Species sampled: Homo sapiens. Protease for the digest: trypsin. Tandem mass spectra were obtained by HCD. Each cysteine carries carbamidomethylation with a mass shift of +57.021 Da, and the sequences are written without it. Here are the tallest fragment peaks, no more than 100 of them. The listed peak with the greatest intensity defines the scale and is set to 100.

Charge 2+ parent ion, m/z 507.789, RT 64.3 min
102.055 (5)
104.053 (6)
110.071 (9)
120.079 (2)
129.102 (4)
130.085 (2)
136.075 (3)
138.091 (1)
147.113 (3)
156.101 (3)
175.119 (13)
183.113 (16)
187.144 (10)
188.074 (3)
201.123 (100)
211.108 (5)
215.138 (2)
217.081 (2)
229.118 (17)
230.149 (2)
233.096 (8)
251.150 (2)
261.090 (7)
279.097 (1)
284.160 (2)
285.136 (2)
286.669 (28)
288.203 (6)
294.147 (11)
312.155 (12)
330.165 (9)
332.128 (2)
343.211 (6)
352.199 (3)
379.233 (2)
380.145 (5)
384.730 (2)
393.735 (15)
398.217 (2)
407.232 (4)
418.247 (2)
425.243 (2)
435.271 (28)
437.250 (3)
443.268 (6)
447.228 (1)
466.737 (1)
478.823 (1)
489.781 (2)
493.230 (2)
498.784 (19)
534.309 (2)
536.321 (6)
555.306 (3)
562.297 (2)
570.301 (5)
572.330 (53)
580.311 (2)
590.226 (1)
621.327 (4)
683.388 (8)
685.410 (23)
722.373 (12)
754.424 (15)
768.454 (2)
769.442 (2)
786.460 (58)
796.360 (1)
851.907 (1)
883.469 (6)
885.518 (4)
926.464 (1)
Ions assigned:
mz,ion
175.119,y1
288.203,y2
435.271,y3
572.330,y4
286.669,y4^2
685.410,y5
343.211,y5^2
786.460,y6
393.735,y6^2
443.268,y7^2
229.118,b2
330.165,b3
580.311,b5
418.247,y3-NH3
555.306,y4-NH3
768.454,y6-H2O
769.442,y6-NH3
384.730,y6-H2O^2
211.108,b2-H2O
312.155,b3-H2O
425.243,b4-H2O
562.297,b5-H2O
102.055,a1
201.123,a2
498.784,prec-H2O^2
187.144,internal TL-CO
215.138,internal TL
251.150,internal LH
285.136,internal HF
352.199,internal TLH
398.217,internal LHF
110.071,immonium H
120.079,immonium F
Top hit: EVTLHFLR
Confidence in the match: 99%
Modifications: none; Chemical formula: C47H75N13O12; Calculated mass: 1013.5658 Da; Bonds covered: 7 of 7; Precursor neutral mass: 1013.563 Da; Order not fixed by the main ion series: none